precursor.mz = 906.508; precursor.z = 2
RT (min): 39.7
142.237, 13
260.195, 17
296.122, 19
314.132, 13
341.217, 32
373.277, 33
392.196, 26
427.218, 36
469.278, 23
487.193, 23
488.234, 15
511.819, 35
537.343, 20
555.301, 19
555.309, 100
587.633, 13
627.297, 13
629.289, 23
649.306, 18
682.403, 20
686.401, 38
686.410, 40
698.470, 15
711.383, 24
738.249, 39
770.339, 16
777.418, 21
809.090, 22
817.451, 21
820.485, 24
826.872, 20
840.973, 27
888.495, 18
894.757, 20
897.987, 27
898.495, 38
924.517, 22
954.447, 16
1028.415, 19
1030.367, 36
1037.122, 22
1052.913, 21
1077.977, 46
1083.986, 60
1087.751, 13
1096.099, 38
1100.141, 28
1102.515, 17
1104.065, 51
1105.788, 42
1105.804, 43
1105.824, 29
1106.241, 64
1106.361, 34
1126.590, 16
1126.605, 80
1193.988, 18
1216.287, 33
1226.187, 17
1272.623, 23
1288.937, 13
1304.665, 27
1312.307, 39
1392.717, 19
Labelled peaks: y2 +KL at 260.195, y3 +L at 373.277, y6 +PSE at 686.410, y7 +M at 817.451, y8 +A at 888.495, b3 +NLL at 341.217, b5 +AG at 469.278, b9 at 924.517, b11 +AM at 1126.605, b16²⁺ at 840.973, b11-NH3²⁺ at 555.301, p-NH3²⁺ at 897.987, p-NH3²⁺ 13C at 898.495
Proposed sequence: NLLAGLRGEAMPSELKL
Estimated confidence: confident
Modified residues: none
Calculated monoisotopic mass: 1810.9975 Da
From protein: Glyoxylate reductase/hydroxypyruvate reductase (Grhpr, Q91Z53)
Location: 312-328
Organism: Mus musculus
Precursor neutral mass: 1811.001 Da

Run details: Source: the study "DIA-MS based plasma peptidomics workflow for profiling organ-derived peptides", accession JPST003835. Sampled organism(s): Mus musculus. Sample details: material: kidney; extract: endogenous peptide extract. The experiment did not involve protease digestion of the sample. Analysis was carried out on timsTOF HT.